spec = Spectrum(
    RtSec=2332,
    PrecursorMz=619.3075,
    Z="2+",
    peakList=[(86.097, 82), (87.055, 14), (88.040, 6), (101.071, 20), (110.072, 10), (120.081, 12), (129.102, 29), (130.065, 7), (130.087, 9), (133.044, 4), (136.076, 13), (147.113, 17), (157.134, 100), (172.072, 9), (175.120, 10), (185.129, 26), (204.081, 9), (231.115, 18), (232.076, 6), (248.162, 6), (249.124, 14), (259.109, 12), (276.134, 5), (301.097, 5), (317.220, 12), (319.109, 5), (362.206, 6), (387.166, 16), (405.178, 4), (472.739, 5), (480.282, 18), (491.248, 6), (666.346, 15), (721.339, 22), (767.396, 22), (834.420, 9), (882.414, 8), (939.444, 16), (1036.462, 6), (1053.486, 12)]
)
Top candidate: ALNGDTGEYGIK [0.99]
Precursor mass error: +1.5 ppm
Intensity explained: 66%
Protein match: Elongation factor Tu (BN1205_072470, B9PLT1)
Position in protein: 331-342
Residues the ladder does not order: A1-L2, G7-E8, G10-I11
Annotated peaks: a2 at 157.13 | imm. L/I at 86.10 | y1-H2O at 129.10 | b2 at 185.13 | y7 at 767.40 | y4 at 480.28 | y1 at 147.11 | y9 at 939.44 | y6 at 666.35 | imm. N at 87.06 | imm. Y at 136.08 | y3 at 317.22 | y10 at 1053.49 | internal NG at 172.07 | y1-NH3 at 130.09 | y8 at 882.41 | imm. D at 88.04 | y10-NH3 at 1036.46

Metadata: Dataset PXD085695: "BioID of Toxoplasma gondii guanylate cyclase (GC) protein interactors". Material from Toxoplasma gondii RH was analysed. Sample conditions: strain: RH; material: tachyzoites (purified from human foreskin fibroblasts); treatment: biotin 160 µM; time: 18 h; medium: D10 medium on human foreskin fibroblasts; extract: streptavidin pull-down of biotinylated proteins, on-bead trypsin digest. Digestion enzyme: trypsin. Measured on Q Exactive.